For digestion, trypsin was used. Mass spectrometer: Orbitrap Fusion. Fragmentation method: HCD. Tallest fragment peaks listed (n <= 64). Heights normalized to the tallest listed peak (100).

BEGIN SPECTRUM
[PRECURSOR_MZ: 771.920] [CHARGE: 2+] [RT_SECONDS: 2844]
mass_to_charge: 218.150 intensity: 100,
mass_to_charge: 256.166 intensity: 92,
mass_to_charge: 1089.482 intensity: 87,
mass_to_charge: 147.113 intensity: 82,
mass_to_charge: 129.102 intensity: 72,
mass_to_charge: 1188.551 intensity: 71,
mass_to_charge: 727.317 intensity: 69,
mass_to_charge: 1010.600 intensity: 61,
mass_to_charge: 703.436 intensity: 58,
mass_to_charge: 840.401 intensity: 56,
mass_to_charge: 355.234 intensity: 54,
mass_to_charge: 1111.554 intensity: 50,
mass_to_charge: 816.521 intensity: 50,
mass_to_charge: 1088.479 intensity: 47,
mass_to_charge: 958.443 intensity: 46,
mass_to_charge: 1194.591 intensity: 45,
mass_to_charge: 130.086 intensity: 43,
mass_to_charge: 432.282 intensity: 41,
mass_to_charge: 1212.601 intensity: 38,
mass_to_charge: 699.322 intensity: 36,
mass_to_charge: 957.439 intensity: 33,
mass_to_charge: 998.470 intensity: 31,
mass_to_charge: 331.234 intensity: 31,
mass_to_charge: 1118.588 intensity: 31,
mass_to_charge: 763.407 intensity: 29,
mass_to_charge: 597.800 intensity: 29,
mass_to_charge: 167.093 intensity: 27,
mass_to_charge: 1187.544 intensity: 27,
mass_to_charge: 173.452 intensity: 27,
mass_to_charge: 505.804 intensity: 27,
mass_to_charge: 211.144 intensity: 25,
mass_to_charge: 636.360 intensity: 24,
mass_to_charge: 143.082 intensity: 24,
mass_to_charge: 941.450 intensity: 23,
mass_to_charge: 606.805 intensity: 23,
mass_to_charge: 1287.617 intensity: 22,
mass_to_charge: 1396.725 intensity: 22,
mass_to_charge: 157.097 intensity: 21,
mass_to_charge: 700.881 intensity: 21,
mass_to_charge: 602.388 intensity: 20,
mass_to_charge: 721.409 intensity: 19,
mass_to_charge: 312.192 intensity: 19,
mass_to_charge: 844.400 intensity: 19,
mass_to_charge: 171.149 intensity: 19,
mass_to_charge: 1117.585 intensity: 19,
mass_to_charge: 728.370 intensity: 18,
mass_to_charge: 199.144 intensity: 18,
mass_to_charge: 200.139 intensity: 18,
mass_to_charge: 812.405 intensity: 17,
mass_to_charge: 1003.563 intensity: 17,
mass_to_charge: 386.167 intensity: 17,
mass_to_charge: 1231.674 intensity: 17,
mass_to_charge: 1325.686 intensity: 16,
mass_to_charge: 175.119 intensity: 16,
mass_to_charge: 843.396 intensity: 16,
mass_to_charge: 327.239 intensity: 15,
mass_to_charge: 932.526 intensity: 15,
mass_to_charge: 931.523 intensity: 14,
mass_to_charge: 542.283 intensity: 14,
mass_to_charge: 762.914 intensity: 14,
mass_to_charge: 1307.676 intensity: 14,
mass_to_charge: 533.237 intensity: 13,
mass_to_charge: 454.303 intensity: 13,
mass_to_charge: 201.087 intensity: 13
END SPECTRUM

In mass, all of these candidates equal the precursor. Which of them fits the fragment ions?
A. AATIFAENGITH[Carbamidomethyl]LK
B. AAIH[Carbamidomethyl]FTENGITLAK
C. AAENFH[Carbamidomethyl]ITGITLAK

Result: C, AAENFH[Carbamidomethyl]ITGITLAK.

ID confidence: fairly confident
Matched peaks: y1-H2O 129.102 | y1-NH3 130.086 | b2 143.082 | y1 147.113 | y2-H2O 200.139 | internal AE 201.087 | y2 218.150 | y3 331.234 | b4 386.167 | y4 432.282 | y9++ 505.804 | b5 533.237 | b11-H2O++ 597.800 | y6 602.388 | b11++ 606.805 | y11++ 636.360 | a6 699.322 | y12++ 700.881 | y7 703.436 | b6 727.317 | precursor-H2O++ 762.914 | precursor-NH3++ 763.407 | a7 812.405 | y8 816.521 | b7 840.401 | b8 941.450 | b9 998.470 | y9 1010.600 | b10 1111.554 | b11-H2O 1194.591 | b11 1212.601 | b12-H2O 1307.676 | b12 1325.686 | b13 1396.725